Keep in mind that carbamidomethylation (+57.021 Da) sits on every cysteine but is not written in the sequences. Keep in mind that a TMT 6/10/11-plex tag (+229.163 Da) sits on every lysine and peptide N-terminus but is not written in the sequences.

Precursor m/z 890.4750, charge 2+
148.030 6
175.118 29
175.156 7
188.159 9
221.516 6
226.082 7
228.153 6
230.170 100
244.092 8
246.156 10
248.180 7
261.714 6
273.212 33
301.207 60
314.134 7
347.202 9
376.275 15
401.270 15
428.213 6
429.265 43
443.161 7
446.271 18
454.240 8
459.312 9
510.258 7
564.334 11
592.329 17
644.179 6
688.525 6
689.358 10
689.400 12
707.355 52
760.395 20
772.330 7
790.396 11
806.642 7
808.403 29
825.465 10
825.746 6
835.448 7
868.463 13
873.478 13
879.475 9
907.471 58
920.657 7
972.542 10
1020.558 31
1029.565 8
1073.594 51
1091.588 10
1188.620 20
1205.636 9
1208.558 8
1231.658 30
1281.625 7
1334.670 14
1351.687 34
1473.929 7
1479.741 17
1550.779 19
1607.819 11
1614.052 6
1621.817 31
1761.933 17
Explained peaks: [(175.118, "y1"), (226.082, "int(NE-18)"), (230.170, "tag ion"), (244.092, "int(NE)"), (246.156, "y2"), (273.212, "a1"), (301.207, "b1"), (347.202, "y3"), (401.270, "a2"), (428.213, "int(LANE)"), (429.265, "b2"), (446.271, "y4"), (564.334, "a3"), (592.329, "b3"), (689.358, "y6"), (707.355, "b4"), (760.395, "y7"), (790.396, "b5-18"), (808.403, "b5"), (873.478, "y8"), (879.475, "a6"), (907.471, "b6"), (972.542, "y9"), (1020.558, "b7"), (1073.594, "y10"), (1091.588, "b8"), (1188.620, "y11"), (1205.636, "b9"), (1334.670, "b10"), (1351.687, "y12"), (1479.741, "y13")]
Best match: AQYDTVLANEVTAR
Assignment confidence: high
Formula: C74[13C]4H127N20[15N]O26
Monoisotopic mass: 1778.9366 Da
Mass error: -0.6 ppm
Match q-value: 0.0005
Neutral mass: 1778.935 Da
Order taken from the database: none

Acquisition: The digest was prepared with trypsin. The mass spectrometer was Orbitrap Fusion Lumos.